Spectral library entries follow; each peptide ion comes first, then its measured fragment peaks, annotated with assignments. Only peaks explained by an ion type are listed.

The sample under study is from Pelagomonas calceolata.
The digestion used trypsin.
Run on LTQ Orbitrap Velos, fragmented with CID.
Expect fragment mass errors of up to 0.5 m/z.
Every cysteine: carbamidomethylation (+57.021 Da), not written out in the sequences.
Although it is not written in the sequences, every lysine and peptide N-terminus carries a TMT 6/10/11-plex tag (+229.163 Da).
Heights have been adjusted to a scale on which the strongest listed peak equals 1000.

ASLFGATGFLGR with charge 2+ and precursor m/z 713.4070
301.3 490 [b1]
360.4 240 [a2]
388.3 865 [b2]
389.2 160 [b2 M+1]
473.4 506 [a3]
483.4 229 [b3-18]
501.4 892 [b3]
502.3 230 [b3 M+1]
549.4 182 [y5]
620.5 273 [a4]
648.5 999 [b4]
649.4 275 [b4 M+1]
650.5 359 [y6]
721.4 158 [y7]
776.6 560 [b6]
777.6 135 [b6 M+1]
778.5 834 [y8]
779.5 368 [y8 M+1]
877.6 299 [b7]
916.6 181 [b8-18]
925.6 982 [y9]
926.6 637 [y9 M+1]
934.6 662 [b8]
935.6 233 [b8 M+1]
1038.7 364 [y10]
1039.6 224 [y10 M+1]
1081.7 478 [b9]
1082.7 249 [b9 M+1]
1125.7 1000 [y11]
1126.7 512 [y11 M+1]
1194.8 158 [b10]
Certainty: 99%

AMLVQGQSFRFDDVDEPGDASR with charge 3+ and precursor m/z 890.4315
301.2 107 [b1]
333.2 327 [y3]
432.3 157 [b2]
545.4 224 [b3]
602.3 696 [y6]
603.3 208 [y6 M+1]
644.5 150 [b4]
674.5 75 [b10^2]
713.3 214 [y7-18]
731.4 640 [y7]
732.4 322 [y7 M+1]
772.6 130 [b5]
805.7 1000 [b12^2]
828.4 67 [y8-18]
846.4 69 [y8]
863.0 905 [b13^2]
945.5 375 [y9]
946.5 169 [y9 M+1]
957.7 68 [b7]
1034.6 377 [b16^2]
1060.5 205 [y10]
1061.5 136 [y10 M+1]
1169.4 719 [b19^2]
Certainty: 99%

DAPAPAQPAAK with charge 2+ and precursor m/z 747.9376
345.2 516 [b1]
376.3 207 [y1]
388.2 172 [a2]
416.2 413 [b2]
417.2 59 [b2 M+1]
447.3 169 [y2]
448.3 32 [y2 M+1]
456.3 41 [y7^2]
513.3 144 [b3]
514.3 34 [b3 M+1]
518.4 78 [y3]
540.5 35 [y9^2]
556.3 196 [a4]
566.3 37 [b4-18]
584.4 526 [b4]
585.4 134 [b4 M+1]
615.4 1000 [y4]
616.4 277 [y4 M+1]
752.5 62 [b6]
753.5 25 [b6 M+1]
814.6 37 [y6]
852.5 71 [a7]
880.5 399 [b7]
881.5 156 [b7 M+1]
911.7 651 [y7]
912.6 240 [y7 M+1]
982.7 60 [y8]
1048.6 62 [b9]
1079.7 446 [y9]
1080.7 248 [y9 M+1]
1119.6 77 [b10]
1120.7 43 [b10 M+1]
1150.7 145 [y10]
1151.8 89 [y10 M+1]
Certainty: 99%